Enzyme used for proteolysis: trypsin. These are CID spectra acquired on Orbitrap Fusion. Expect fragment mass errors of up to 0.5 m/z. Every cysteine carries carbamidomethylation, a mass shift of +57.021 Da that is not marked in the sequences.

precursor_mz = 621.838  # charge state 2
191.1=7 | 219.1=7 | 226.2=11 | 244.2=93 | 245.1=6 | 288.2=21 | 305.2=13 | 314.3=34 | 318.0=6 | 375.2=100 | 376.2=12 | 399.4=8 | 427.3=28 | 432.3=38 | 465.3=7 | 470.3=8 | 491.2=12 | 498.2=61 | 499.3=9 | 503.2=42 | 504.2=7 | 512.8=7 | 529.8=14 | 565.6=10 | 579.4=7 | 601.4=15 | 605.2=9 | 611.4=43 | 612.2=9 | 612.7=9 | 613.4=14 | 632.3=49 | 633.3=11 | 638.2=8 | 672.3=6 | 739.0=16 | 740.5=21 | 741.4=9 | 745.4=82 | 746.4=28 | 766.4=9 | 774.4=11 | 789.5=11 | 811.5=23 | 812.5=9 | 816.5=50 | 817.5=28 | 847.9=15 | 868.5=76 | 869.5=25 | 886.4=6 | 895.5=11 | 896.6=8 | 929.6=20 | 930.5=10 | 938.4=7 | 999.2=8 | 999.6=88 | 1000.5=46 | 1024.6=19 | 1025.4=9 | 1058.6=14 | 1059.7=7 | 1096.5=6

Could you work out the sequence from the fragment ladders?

The 2+ precursor ion, m/z 621.838, has neutral mass 1241.661 Da.

Here is the y series, read from the C-terminus and starting from water plus a proton (19.018):
y2 244.2: +225.2 = tentatively K/Q + P, order unknown
y3 375.2: +131.0 = M
y4 432.3: +57.1 = G
y5 503.2: +70.9 = A
y6 632.3: +129.1 = E
y7 745.4: +113.1 = L/I
y8 816.5: +71.1 = A
y9 929.6: +113.1 = L/I
y10 1058.6: +129.0 = E
MH+ - last y ion: 184.1 = tentatively A + L/I, or P + S, order unknown

b series read N-terminus first; origin at a proton (1.007):
b 314.3: +313.3 = a gap that this step does not resolve
b 427.3: +113.0 = L/I
b 498.2: +70.9 = A
b 611.4: +113.2 = L/I
b 740.5: +129.1 = E
b 811.5: +71.0 = A
b 868.5: +57.0 = G
b 999.6: +131.1 = M
b 1096.5: +96.9 = P
Delta (MH+ - H2O - last b): 128.2 = K/Q

Result: <gap 184.1>ELALEAGMP(K/Q), incomplete where a mass is shown. I and L are not distinguished.

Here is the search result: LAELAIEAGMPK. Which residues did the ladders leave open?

LA accounts for the 184.1 gap (calc. 184.121).
Its calculated mass is 1241.669 Da, and the precursor gives 1241.661.

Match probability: 0.99
Fragment annotation: 375.2 is y3, 244.2 is y2, 999.6 is b10, 745.4 is y7, 868.5 is b9, 498.2 is b5, 816.5 is y8, 632.3 is y6, 1000.5 is b10 iso1, 611.4 is b6, 503.2 is y5, 432.3 is y4, 314.3 is b3, 427.3 is b4, 817.5 is y8 iso1, 746.4 is y7 iso1, 869.5 is b9 iso1, 811.5 is b8, 740.5 is b7, 929.6 is y9, 1058.6 is y10, 529.8 is y10++, 376.2 is y3 iso1, 633.3 is y6 iso1, 226.2 is y2-H2O, 930.5 is y9 iso1, 565.6 is y11++, 612.7 is parent-H2O++, 499.3 is b5 iso1, 741.4 is b7 iso1, 612.2 is b6 iso1, 812.5 is b8 iso1, 399.4 is a4, 470.3 is a5, 504.2 is y5 iso1, 465.3 is y9++, 1059.7 is y10 iso1, 1096.5 is b11